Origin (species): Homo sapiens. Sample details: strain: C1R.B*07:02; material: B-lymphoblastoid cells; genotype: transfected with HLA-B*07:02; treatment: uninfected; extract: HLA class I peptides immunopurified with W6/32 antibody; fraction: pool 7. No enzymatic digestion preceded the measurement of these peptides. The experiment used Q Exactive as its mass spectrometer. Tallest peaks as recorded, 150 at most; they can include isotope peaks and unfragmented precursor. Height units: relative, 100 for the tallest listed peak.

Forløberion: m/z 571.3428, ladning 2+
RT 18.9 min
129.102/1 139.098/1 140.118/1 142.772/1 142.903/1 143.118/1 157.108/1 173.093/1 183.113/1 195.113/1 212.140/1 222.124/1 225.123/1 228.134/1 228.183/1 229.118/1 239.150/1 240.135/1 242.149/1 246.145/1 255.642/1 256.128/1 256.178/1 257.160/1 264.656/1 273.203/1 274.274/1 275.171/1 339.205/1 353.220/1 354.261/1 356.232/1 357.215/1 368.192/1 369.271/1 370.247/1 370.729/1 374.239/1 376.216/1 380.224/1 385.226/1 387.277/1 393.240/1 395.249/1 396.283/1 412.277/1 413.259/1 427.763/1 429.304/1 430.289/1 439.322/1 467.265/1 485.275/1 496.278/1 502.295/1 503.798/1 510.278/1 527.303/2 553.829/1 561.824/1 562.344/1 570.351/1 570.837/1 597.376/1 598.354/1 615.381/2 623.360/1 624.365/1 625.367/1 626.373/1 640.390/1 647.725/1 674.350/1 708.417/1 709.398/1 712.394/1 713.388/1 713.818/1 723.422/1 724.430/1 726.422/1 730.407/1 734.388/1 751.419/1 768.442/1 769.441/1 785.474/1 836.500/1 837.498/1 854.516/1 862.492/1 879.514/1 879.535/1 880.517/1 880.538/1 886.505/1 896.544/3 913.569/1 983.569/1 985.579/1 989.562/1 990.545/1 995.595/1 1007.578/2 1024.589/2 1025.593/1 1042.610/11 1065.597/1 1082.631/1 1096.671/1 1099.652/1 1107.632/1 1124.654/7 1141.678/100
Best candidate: RVRDIQKQV, 0.90
Mods: none
Molecular formula: C48H88N18O14
Calculated monoisotopic mass: 1140.6727 Da
Mass error: -1.5 ppm
Backbone bonds with an ion: 8 of 8
Source protein: Delta(24)-sterol reductase (DHCR24, Q15392)
Location: 70-78
Taxon: Homo sapiens
Precursor neutral mass: 1140.671 Da
Assignments:
228.134,y(2)-H2O
228.183,a(2)
229.118,y(2)-NH3
239.150,b(2)-NH3
246.145,y(2)
255.642,b(4)-NH3²⁺
256.178,b(2)
356.232,y(3)-H2O
357.215,y(3)-NH3
374.239,y(3)
376.216,b(6)-NH3²⁺
395.249,b(3)-NH3
412.277,b(3)
485.275,y(4)-NH3
502.295,y(4)
503.798,b(8)-H2O²⁺
510.278,b(4)-NH3
527.303,b(4)
562.344,p-H2O²⁺
598.354,y(5)-NH3
615.381,y(5)
623.360,b(5)-NH3
624.365,b(5)-NH3 iso1
640.390,b(5)
712.394,y(6)-H2O
713.388,y(6)-NH3
730.407,y(6)
751.419,b(6)-NH3
768.442,b(6)
769.441,b(6) iso1
879.514,b(7)-NH3
880.517,b(7)-NH3 iso1
886.505,y(7)
896.544,b(7)
985.579,y(8)
1007.578,b(8)-NH3
1024.589,b(8)
1025.593,b(8) iso1
1141.678,p